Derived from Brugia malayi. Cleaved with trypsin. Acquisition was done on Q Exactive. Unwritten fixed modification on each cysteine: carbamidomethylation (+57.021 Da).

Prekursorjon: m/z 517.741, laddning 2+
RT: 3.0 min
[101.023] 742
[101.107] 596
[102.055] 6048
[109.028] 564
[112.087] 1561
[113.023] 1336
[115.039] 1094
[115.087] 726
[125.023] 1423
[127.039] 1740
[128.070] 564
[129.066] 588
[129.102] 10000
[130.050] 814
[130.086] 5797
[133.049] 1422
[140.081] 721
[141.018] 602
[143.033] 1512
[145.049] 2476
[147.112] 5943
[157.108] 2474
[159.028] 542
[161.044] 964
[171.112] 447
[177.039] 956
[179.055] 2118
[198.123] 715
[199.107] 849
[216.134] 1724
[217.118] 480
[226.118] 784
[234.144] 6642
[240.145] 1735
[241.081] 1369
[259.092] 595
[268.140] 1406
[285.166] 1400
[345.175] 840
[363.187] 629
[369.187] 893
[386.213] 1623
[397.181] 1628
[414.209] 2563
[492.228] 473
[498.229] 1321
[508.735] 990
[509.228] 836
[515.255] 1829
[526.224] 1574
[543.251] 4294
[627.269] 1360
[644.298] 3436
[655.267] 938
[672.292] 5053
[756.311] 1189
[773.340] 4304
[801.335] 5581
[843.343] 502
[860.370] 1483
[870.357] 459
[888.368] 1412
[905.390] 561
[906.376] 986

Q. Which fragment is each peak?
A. y1 +K (147.112); y2 +S (234.144); y3 +E (363.187); y4 +E (492.228); b2 +RQ (285.166); b3 +E (414.209); b4 +E (543.251); b5 +E (672.292); b6 +E (801.335); b7 +S (888.368); y1-H2O (129.102); y1-NH3 (130.086); y2-H2O (216.134); y2-NH3 (217.118); y3-H2O (345.175); b2-NH3 (268.140); b3-NH3 (397.181); b4-NH3 (526.224); b5-NH3 (655.267); b7-H2O (870.357); a3 (386.213); a4 (515.255); a5 (644.298); a6 (773.340); a7 (860.370); parent-H2O(2+) (508.735); parent-NH3(2+) (509.228); internal-EE-H2O (241.081); internal-EE (259.092); imm(K) (101.107); imm(E) (102.055); imm(R-NH3) (112.087)

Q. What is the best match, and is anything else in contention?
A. RQEEEESK (near certain)

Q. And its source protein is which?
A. Bm3455, isoform b (Bm3455, A0A1I9GCS5), residues 798 to 805 (other genes whose proteins hold it: 4).

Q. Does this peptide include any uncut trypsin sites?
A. 1 in total, after R1.

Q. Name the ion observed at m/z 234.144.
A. m/z: 234.144 | Ion: y2 | Description: the last 2 residues (SK), charge 1+

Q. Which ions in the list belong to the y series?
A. y1, y2, y3 and y4.